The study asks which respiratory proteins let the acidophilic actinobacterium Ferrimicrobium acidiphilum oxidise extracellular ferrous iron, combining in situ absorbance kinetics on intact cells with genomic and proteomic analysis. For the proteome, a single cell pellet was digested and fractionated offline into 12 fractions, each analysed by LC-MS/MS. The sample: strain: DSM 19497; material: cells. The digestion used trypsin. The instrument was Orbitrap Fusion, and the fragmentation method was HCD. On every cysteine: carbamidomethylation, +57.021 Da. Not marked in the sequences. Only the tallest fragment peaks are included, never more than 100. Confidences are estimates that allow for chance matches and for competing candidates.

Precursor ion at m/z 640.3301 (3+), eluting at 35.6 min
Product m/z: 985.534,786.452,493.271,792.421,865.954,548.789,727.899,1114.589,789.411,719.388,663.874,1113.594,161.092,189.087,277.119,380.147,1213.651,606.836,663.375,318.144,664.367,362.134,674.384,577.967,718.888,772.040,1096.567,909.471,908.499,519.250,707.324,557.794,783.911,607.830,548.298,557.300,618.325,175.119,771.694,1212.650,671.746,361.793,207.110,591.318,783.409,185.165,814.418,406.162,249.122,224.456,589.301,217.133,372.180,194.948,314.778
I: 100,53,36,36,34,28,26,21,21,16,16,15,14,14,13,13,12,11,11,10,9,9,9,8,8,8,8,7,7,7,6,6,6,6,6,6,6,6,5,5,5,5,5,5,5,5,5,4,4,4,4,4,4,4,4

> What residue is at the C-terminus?
Arginine, i.e. R.

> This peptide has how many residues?
Its length is 16 residues.

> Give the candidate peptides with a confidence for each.
TSFEQ(+0.98)LVQPVDEELKR
Assignment confidence: strong, 95%

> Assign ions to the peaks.
y1 +R = 175.12; y5 = 674.38; y6 +D = 789.41; y8 +PV = 985.53; y8²⁺ = 493.27; y9 +Q = 1113.59; y9²⁺ = 557.30; y10 +V = 1212.65; y10²⁺ = 606.84; y11²⁺ +L = 663.38; y12²⁺ +Q(+0.98) = 727.90; y13²⁺ +E = 792.42; y14²⁺ +F = 865.95; y15²⁺ +S = 909.47; b2 +TS = 189.09; b6 = 707.32; y9-NH3 = 1096.57; y9-H2O²⁺ = 548.30; y9-NH3²⁺ = 548.79; y12-H2O²⁺ = 718.89; y12-NH3²⁺ = 719.39; y13-H2O²⁺ = 783.41; y13-NH3²⁺ = 783.91; b3-H2O = 318.14; a2 = 161.09; int FE-CO = 249.12; int FE = 277.12; int EQ(+0.98)L = 372.18; int FEQ(+0.98) = 406.16; int FEQ(+0.98)L = 519.25; y11²⁺ isotope = 663.87; y9 isotope = 1114.59

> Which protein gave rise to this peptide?
DNA recombination protein RmuC (rmuC, A0A0D8FXR2), residues 113 to 128.

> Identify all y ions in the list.
y1, y5, y6, y8, y9, y10, y11, y12, y13, y14 and y15.

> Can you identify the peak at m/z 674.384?
Assignment for m/z 674.384: y5, i.e. the last 5 residues (EELKR), charge 1+.